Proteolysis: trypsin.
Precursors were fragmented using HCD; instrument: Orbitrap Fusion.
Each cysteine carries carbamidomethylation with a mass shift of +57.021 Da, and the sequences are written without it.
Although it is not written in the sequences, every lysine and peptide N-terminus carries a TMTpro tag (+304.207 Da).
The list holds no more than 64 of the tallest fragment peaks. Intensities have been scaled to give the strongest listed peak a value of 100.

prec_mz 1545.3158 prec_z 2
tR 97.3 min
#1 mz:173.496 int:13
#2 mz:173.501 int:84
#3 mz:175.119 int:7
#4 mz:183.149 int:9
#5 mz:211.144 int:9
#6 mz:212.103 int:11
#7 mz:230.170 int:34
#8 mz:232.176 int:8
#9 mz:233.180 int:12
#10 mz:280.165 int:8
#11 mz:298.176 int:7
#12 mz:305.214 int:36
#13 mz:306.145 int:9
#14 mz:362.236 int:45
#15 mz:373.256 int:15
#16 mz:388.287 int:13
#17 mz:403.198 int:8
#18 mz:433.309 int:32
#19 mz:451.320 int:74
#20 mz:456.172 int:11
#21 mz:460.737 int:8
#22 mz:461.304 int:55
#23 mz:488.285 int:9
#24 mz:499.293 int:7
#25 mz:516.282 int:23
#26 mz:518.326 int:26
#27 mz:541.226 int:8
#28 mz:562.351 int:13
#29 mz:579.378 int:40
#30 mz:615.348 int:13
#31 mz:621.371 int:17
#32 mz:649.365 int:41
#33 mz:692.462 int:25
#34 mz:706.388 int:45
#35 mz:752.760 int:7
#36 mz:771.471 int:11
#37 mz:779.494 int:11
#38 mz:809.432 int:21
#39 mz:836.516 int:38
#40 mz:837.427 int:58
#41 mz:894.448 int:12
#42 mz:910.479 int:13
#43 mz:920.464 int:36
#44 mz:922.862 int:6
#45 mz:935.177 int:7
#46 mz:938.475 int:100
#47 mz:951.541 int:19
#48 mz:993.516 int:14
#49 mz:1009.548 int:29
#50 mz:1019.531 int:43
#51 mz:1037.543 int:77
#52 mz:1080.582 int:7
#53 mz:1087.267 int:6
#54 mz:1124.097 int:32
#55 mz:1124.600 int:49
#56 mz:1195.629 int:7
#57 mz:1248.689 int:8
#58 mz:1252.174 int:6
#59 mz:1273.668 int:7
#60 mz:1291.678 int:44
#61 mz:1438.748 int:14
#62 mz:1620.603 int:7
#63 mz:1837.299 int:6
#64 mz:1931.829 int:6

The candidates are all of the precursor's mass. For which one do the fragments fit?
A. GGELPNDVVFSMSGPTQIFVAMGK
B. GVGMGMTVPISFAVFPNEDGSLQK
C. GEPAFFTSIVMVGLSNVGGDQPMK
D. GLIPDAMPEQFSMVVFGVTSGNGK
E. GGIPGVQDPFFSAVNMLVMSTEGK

B: GVGMGMTVPISFAVFPNEDGSLQK. Ion matches (b and y): 2 for A, 17 for B, 2 for C, 2 for D and 2 for E.

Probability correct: 99%
Fragment annotation: 938.475 (b7), 1037.543 (b8), 451.320 (y1), 837.427 (b6), 461.304 (b2), 362.236 (b1), 706.388 (b5), 1291.678 (y9), 1019.531 (b8-H2O), 649.365 (b4), 579.378 (y2), 836.516 (y5), 305.214 (cleaved tag), 920.464 (b7-H2O), 433.309 (a2), 1009.548 (a8), 518.326 (b3), 692.462 (y3), 516.282 (int(PISFA)), 809.432 (a6), 951.541 (y6), 621.371 (a4), 1438.748 (y10), 910.479 (a7), 615.348 (int(PISFAV)), 562.351 (y2-NH3), 779.494 (y4), 456.172 (int(PNED)), 212.103 (int(PN)), 306.145 (int(SFA)), 211.144 (int(PI)), 183.149 (int(PI-CO)), 280.165 (int(TVP-H2O)), 1080.582 (y7), 1273.668 (y9-H2O), 298.176 (int(TVP))